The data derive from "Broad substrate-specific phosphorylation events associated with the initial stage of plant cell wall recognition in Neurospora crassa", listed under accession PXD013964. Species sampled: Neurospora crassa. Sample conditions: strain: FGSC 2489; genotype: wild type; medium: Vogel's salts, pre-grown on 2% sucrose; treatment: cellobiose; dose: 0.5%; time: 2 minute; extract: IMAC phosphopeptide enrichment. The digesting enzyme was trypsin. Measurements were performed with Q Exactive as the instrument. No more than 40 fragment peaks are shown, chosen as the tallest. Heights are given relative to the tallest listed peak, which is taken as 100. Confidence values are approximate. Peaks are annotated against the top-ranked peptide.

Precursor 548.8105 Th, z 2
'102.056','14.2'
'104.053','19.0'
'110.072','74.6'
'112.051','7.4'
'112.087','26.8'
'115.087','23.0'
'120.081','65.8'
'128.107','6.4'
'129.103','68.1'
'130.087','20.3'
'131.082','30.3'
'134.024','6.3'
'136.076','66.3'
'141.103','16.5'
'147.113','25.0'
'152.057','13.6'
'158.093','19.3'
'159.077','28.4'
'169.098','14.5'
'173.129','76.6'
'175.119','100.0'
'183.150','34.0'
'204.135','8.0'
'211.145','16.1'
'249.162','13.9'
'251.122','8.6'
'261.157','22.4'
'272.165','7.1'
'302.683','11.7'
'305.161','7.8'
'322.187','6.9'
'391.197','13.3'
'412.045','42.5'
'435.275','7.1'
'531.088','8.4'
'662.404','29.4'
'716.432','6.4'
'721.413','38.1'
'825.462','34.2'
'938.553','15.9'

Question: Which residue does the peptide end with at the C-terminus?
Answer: Arginine, i.e. R.

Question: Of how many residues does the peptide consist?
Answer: The peptide is 9 residues long.

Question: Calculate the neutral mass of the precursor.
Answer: Neutral mass: 1095.606 Da; formula: (m/z − 1.00728) × 2.

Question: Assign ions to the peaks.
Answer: 175.12 y1, 322.19 y2, 435.28 y3, 662.40 y5, 825.46 y6, 938.55 y7, 159.08 b2, 272.17 b3, 158.09 y1-NH3, 305.16 y2-NH3, 131.08 a2, 391.20 LYN internal, 112.09 imm. R-NH3, 120.08 imm. F, 136.08 imm. Y

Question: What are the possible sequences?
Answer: SALYNLIFR
P(correct): 0.99